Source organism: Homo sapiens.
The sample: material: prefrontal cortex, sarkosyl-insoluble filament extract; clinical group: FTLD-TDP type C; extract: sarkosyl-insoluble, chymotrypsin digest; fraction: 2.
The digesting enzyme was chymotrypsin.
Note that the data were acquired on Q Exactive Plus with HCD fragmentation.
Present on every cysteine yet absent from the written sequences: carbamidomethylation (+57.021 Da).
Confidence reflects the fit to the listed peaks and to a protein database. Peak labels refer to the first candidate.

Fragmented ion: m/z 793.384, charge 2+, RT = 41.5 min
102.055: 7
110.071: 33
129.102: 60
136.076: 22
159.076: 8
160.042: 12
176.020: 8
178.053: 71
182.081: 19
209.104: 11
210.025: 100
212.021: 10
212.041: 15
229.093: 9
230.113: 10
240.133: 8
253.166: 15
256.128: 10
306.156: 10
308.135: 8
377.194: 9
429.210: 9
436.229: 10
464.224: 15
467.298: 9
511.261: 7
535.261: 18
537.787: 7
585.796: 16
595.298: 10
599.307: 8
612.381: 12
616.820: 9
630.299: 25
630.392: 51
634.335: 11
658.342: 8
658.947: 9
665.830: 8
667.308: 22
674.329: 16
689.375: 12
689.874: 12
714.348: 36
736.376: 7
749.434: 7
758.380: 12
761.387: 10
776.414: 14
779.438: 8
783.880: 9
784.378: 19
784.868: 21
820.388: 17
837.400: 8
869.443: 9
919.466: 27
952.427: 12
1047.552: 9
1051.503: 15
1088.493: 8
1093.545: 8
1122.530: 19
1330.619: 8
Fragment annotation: immonium H = 110.07; immonium Y = 136.08; b2 = 159.08; y1 = 182.08; b3 = 256.13; internal PAH = 306.16; internal PAHA = 377.19; internal KNAD = 429.21; a5 = 436.23; b5 = 464.22; b6 = 535.26; b13++ = 616.82; y12++ = 630.30; b7 = 634.34; y13++ = 665.83; y6 = 667.31; b14++ = 674.33; y14++ = 714.35; precursor-H2O++ = 784.38; precursor-NH3++ = 784.87; b9 = 820.39; y8 = 837.40; b10 = 919.47; y9 = 952.43; b11 = 1047.55; y10 = 1051.50; y11 = 1122.53; y13 = 1330.62
Peptide: ASPAHAVDAVKNADGY
Assignment confidence: 0.99
Formula: C68H104N20O24
Matched intensity: 43%
Source protein: Eukaryotic translation initiation factor 3 subunit B (EIF3B, P55884)
Taxon: Homo sapiens